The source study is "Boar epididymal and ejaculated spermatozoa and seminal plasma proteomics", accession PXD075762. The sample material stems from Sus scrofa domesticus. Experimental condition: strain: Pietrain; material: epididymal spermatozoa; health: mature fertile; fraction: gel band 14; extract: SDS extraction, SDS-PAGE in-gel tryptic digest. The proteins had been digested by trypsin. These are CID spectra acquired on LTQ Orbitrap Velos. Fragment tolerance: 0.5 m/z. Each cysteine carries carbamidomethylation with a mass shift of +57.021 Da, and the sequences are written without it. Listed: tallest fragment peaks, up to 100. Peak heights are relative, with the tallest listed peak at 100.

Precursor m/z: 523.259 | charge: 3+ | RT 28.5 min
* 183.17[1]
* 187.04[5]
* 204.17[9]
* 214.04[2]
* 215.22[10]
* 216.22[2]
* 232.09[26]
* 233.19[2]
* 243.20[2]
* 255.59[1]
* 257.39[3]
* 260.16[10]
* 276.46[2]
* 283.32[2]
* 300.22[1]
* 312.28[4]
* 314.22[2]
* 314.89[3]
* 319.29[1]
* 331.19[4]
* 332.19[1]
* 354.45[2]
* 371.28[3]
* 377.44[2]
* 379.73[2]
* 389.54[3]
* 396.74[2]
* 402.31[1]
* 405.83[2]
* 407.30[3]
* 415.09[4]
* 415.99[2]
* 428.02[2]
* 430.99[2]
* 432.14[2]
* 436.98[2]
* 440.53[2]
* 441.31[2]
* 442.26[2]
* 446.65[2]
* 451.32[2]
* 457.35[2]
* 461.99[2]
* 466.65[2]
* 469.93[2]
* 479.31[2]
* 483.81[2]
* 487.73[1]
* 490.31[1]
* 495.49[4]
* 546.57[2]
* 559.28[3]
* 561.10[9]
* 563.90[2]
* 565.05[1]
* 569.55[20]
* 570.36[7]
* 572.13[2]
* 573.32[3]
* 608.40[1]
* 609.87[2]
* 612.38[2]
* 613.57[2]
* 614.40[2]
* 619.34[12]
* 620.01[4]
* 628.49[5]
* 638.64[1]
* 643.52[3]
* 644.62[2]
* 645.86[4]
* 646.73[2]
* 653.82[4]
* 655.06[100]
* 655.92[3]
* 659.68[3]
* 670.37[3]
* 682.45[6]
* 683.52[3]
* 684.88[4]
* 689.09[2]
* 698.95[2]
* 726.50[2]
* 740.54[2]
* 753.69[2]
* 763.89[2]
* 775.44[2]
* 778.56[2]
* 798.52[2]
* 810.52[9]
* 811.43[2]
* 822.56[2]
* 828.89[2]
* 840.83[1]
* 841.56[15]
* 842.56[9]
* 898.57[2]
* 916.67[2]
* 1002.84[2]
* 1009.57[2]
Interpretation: CVAVEAQGAIQEHR, probability 0.99
Theoretical neutral mass: 1566.7573 Da; Bonds covered: 7 of 13; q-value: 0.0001; Source protein: Uncharacterized protein (A0A8D1H4Y1); Protein positions: 100-113; Species: Sus scrofa; Stretches of unproven order: C1-V2, V4-E5, A6-Q7, G8-A9, I10-Q11, H13-R14
Peaks accounted for: [(232.09, "a2"), (260.16, "b2"), (312.28, "y2"), (331.19, "b3"), (379.73, "b7++"), (405.83, "y7++"), (441.31, "y3"), (559.28, "b5"), (561.10, "y10-H2O++"), (569.55, "y4 or y10++"), (612.38, "b6-H2O"), (619.34, "y11++"), (655.06, "y12++"), (682.45, "y5"), (683.52, "y5 M+1"), (810.52, "y7"), (811.43, "y7 M+1"), (1009.57, "y9")]